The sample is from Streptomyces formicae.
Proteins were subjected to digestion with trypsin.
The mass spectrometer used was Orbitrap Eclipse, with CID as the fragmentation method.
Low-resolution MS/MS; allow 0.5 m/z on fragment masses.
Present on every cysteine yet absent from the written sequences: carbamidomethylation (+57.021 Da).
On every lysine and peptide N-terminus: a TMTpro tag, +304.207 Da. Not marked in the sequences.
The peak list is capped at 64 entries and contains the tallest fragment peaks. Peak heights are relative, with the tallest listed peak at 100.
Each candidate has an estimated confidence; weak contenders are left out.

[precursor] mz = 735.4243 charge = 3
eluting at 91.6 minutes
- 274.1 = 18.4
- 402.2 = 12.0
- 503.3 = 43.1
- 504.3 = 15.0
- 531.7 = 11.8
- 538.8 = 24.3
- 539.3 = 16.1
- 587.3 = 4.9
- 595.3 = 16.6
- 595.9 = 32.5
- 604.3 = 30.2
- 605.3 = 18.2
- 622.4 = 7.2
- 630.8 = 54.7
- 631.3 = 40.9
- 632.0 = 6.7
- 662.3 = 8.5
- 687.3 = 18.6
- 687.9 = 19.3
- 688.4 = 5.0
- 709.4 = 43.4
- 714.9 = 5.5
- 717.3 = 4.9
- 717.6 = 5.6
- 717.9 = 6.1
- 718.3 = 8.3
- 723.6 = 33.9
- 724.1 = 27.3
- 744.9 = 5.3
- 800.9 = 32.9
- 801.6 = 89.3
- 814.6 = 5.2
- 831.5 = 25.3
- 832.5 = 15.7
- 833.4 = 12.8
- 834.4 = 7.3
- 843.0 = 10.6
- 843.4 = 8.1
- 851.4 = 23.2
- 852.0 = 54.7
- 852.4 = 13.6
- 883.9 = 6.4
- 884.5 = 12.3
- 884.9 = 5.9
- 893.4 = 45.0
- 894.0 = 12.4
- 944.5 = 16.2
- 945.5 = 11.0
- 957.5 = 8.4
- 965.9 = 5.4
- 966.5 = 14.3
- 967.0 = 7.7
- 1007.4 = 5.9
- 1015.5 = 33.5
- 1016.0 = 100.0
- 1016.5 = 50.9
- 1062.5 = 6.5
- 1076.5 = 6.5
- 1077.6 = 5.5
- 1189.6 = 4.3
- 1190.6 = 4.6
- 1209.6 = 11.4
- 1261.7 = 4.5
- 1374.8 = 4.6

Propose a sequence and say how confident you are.
1) LTTNVNELALNLTTQVR	99%

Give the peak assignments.
m/z 1016.0: b(16)^2
m/z 630.8: b(9)^2
m/z 852.0: b(13)^2
m/z 503.3: y(4)
m/z 800.9: b(12)^2
m/z 604.3: y(5)
m/z 831.5: y(7)
m/z 538.8: b(7)^2
m/z 687.9: b(10)^2
m/z 274.1: y(2)
m/z 595.3: b(8)^2
m/z 944.5: y(8)
m/z 832.5: y(7)+i
m/z 504.3: y(4)+i
m/z 966.5: b(15)^2
m/z 894.0: y(16)^2
m/z 402.2: y(3)
m/z 945.5: y(8)+i
m/z 957.5: b(15)-18^2 or b(15)-17^2
m/z 843.4: y(15)^2
m/z 1076.5: b(7)
m/z 1077.6: b(7)+i
m/z 744.9: b(11)^2
m/z 587.3: y(5)-17
m/z 1189.6: b(8)